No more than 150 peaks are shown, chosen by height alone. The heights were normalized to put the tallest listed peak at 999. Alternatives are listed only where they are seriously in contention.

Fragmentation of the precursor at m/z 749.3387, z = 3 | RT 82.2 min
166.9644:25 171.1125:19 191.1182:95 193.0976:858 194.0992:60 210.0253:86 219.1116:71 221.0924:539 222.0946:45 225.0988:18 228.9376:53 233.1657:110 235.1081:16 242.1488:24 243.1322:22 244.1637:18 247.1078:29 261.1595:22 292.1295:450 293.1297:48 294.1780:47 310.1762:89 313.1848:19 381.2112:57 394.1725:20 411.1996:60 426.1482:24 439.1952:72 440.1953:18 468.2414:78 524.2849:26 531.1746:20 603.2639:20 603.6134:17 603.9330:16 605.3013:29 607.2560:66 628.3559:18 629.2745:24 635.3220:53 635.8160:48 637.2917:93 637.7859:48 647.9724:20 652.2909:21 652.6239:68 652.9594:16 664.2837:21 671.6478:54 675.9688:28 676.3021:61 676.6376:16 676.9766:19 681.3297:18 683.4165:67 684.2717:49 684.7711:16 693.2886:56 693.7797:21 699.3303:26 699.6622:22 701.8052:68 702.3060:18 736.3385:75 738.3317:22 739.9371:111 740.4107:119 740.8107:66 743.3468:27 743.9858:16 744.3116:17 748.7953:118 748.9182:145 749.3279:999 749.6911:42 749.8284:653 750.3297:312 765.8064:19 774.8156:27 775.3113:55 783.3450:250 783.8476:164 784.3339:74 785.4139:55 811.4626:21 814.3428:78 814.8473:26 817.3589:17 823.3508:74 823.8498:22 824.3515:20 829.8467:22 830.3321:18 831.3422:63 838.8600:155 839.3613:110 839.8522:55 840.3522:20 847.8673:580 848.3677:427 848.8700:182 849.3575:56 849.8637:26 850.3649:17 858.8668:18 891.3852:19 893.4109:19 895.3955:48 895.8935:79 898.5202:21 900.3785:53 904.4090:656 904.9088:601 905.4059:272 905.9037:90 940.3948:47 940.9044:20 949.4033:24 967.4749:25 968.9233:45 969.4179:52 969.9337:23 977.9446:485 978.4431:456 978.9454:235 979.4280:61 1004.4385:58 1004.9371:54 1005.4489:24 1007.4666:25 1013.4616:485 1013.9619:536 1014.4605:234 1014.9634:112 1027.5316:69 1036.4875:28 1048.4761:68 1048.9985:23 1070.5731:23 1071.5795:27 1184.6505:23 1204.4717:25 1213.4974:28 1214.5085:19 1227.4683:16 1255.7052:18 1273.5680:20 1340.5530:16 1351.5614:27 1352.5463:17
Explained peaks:
y2	310.1762
y3	381.2112
y4	468.2414
y5	605.3013
y6	736.3385
y8	1007.4666
y10	1273.5680
y10(2+)	637.2917
y11(2+)	701.8052
y12(2+)	783.3450
y13(2+)	847.8673
y14(2+)	904.4090
y15(2+)	977.9446
y16(2+)	1013.4616
b2	221.0924
b3	292.1295
b4	439.1952
b6	681.3297
b16(2+)	968.9233
y11-NH3(2+)	693.2886
y12-NH3(2+)	774.8156
y13-H2O(2+)	838.8600
y14-H2O(2+)	895.3955
y14-NH3(2+)	895.8935
y16-H2O(2+)	1004.4385
a2	193.0976
precursor-H2O(3+)	743.3468
AF-CO internal	191.1182
AF internal	219.1116
HS internal	225.0988
FI-CO internal	233.1657
YA internal	235.1081
IE internal	243.1322
FI internal	261.1595
a2 13C	194.0992
b2 13C	222.0946
b3 13C	293.1297
b4 13C	440.1953
y11(2+) 13C	702.3060
y12(2+) 13C	783.8476
y13-H2O(2+) 13C	839.3613
y13(2+) 13C	848.3677
y13(2+) 13C2	848.8700
y14(2+) 13C	904.9088
y14(2+) 13C2	905.4059
y14(2+) 13C3	905.9037
b16(2+) 13C	969.4179
y15(2+) 13C	978.4431
y15(2+) 13C2	978.9454
y16-H2O(2+) 13C	1004.9371
y16(2+) 13C	1013.9619
y16(2+) 13C2	1014.4605
y16(2+) 13C3	1014.9634
Match: GYAFIEYEHERDMHSAYK (99%)
Error: +2.0 ppm
Matched intensity: 64%
Cleavages seen: 13 of 17
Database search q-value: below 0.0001
Source protein: U1 small nuclear ribonucleoprotein 70 kDa (Snrnp70, Q62376)
Organism: Mus musculus
Measured neutral mass: 2244.994 Da

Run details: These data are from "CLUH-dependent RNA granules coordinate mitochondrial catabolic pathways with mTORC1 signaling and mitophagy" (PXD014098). The sample analysed here came from Mus musculus. The sample: material: primary hepatocytes; genotype: liver-specific Cluh knockout. Protease for the digest: trypsin. The instrument was Q Exactive, and the fragmentation method was HCD.